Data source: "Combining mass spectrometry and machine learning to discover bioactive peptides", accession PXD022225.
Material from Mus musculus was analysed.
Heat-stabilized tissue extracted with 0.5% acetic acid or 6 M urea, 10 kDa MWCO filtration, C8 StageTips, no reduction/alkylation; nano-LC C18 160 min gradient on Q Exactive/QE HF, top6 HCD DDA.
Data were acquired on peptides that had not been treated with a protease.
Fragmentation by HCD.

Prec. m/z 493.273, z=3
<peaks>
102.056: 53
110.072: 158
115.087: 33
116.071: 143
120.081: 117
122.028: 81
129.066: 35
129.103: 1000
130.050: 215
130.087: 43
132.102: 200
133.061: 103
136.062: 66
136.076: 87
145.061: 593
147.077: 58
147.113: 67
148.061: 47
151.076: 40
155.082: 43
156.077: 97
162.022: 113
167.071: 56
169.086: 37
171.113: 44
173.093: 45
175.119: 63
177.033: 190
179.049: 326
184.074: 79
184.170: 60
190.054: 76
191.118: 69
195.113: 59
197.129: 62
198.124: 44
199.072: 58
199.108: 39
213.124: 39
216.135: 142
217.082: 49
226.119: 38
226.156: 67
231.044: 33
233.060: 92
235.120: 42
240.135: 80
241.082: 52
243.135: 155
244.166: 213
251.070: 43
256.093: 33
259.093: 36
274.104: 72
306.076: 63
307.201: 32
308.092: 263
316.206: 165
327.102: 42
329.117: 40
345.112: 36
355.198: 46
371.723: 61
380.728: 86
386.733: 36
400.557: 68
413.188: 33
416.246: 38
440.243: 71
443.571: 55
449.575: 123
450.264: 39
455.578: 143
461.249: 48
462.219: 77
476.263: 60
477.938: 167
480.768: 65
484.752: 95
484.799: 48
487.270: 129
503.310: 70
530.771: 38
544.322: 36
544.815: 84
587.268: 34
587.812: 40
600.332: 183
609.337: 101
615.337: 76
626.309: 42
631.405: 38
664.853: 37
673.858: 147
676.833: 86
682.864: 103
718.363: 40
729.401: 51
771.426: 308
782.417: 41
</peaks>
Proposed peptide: AFRKKEAEKEEL
Certainty: very high
Elemental formula: C65H108N18O21 | Intensity explained: 20% | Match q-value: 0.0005 | From protein: Endoplasmic reticulum resident protein 29 (Erp29, P57759) | Protein positions: 251-262 | Taxon: Mus musculus
Peak identities:
132.10 y(1)
718.36 y(6)
503.31 b(4)
631.41 b(5)
316.21 b(5)^2
380.73 b(6)^2
416.25 b(7)^2
480.77 b(8)^2
544.82 b(9)^2
609.34 b(10)^2
673.86 b(11)^2
243.14 y(2)-18
307.20 b(5)-18^2
371.72 b(6)-18^2
600.33 b(10)-18^2
664.85 b(11)-18^2
191.12 a(2)
487.27 parent-18^3
102.06 imm. E
120.08 imm. F